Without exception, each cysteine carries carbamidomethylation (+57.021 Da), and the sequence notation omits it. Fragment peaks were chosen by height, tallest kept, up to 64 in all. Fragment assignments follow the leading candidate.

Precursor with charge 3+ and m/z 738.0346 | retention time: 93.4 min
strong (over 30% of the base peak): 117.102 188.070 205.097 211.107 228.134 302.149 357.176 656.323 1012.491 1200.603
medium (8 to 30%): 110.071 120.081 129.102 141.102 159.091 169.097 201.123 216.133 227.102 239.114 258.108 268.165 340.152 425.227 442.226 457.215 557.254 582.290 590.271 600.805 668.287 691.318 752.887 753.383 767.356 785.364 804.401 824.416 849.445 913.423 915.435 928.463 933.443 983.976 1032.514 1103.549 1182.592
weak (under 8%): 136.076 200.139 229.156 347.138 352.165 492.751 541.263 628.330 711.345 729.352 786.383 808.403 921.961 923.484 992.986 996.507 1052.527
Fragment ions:
y1 +W 205.10
y2 +F 352.17
y4 +HT 590.27
y5 +T 691.32
y6 +I 804.40
y7 +E 933.44
y8 +V 1032.51
y9 +A 1103.55
y10 +P 1200.60
y10^2 600.81
y16^2 928.46
y17^2 +E 992.99
b2 +VQ 228.13
b3 +E 357.18
b8 913.42
b8^2 457.22
b9 +V 1012.49
y7-18 915.44
y10-18 1182.59
y17-18^2 983.98
b2-17 211.11
b3-17 340.15
b17-18^2 921.96
a2 200.14
internal-PA-28 141.10
internal-PA 169.10
internal-SK 216.13
internal-EP 227.10
internal-TH 239.11
internal-QE 258.11
internal-VPA 268.17
internal-PESK 442.23
internal-PESKD 557.25
internal-PESKDV 656.32
immonium H 110.07
immonium F 120.08
immonium W 159.09
Possible peptides: {"VQEPESKDVPAVEITHTFW": 0.99}
PTMs: none; Calculated mass: 2211.0848 Da; Backbone bonds with an ion: 12 of 18; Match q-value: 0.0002; Neutral mass: 2211.082 Da; Order taken from the database: V1-Q2, P4-D8, H16-T17

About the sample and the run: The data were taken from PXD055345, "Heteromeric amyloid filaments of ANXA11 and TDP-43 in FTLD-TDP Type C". The material is from Homo sapiens. The sample: material: prefrontal cortex, sarkosyl-insoluble filament extract; clinical group: FTLD-TDP type C; extract: sarkosyl-insoluble, chymotrypsin digest; fraction: 4. Proteins were subjected to digestion with chymotrypsin. Instrument: Q Exactive Plus, HCD.